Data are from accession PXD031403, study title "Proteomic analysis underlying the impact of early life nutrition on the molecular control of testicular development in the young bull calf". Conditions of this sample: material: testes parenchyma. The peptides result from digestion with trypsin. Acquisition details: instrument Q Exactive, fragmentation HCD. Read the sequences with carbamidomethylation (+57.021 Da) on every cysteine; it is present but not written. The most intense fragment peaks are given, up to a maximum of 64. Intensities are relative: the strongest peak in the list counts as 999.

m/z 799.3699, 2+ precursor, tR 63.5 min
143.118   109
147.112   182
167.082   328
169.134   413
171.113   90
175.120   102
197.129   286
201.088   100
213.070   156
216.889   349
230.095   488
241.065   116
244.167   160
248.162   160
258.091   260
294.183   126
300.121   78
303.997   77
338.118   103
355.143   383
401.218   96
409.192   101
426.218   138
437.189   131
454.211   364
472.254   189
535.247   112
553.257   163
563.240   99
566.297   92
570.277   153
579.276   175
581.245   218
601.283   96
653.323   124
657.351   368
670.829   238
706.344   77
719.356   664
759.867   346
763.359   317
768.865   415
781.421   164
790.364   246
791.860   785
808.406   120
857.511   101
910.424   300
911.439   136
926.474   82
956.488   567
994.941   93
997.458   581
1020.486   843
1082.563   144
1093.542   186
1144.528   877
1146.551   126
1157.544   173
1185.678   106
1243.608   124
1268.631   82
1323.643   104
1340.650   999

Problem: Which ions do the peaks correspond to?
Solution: y1+ = 147.11, internal-PV-CO = 169.13, internal-PV = 197.13, a2+ = 230.10, y2+ = 248.16, b2+ = 258.09, internal-PPV = 294.18, b3+ = 355.14, a4+ = 426.22, b4+ = 454.21, b5+ = 601.28, y12++ = 670.83, y6+ = 706.34, y13++ = 719.36, y7+ = 763.36, precursor-H2O++ = 790.36, y8+ = 910.42, y9+ = 997.46, y10+ = 1144.53, y11+ = 1243.61, y12+ = 1340.65

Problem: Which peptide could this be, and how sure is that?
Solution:
1) CPPVFSFGNSEQTK	0.99

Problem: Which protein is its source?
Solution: Nuclear pore complex protein Nup153 (NUP153, A0A3Q1MAS6), residues 1133 to 1146.

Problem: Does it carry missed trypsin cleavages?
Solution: None were missed.

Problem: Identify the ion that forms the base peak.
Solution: Ion: y12+. m/z: 1340.650. Corresponds to the last 12 residues (PVFSFGNSEQTK), charge 1+.